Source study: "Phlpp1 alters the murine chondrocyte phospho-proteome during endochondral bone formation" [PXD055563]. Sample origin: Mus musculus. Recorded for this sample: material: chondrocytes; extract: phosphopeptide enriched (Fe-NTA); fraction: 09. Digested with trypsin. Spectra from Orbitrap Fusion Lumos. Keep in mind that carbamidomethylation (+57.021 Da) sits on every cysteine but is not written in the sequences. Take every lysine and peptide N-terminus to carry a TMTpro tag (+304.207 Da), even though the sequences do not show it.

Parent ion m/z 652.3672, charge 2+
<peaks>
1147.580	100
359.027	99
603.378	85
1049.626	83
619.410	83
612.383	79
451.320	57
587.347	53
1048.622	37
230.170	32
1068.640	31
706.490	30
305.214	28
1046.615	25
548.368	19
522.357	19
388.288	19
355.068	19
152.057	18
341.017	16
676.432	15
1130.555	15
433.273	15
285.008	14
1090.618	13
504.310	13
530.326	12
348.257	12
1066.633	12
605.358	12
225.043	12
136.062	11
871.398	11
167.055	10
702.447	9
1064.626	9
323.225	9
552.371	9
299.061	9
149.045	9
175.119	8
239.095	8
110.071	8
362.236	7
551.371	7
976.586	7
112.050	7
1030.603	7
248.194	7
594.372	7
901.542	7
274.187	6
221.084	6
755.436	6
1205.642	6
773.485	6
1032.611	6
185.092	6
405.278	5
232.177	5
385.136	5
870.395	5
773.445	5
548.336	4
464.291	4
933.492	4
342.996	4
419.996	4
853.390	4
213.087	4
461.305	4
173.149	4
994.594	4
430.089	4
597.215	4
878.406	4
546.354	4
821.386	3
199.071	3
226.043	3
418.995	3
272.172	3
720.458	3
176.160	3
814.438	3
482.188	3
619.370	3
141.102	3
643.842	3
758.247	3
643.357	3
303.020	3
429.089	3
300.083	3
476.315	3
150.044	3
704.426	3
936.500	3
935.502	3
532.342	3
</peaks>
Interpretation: GAAT(ph)PAK
Confidence in the match: confident
Mods: phosphorylation on T4
Theoretical neutral mass: 1302.7194 Da
Precursor error: +0.3 ppm
Protein match: Nucleolin (Ncl, P09405)
Organism: Mus musculus
Precursor neutral mass: 1302.720 Da
Fragment assignments:
305.21: whole tag
362.24: b1
405.28: a2
433.27: b2
451.32: y1
476.32: a3
504.31: b3
522.36: y2
587.35: b4-H3PO4
603.38: prec-H3PO4²⁺
619.41: y3
643.36: prec-H2O²⁺
702.45: y4-H3PO4
755.44: b6-H3PO4
773.49: y5-H3PO4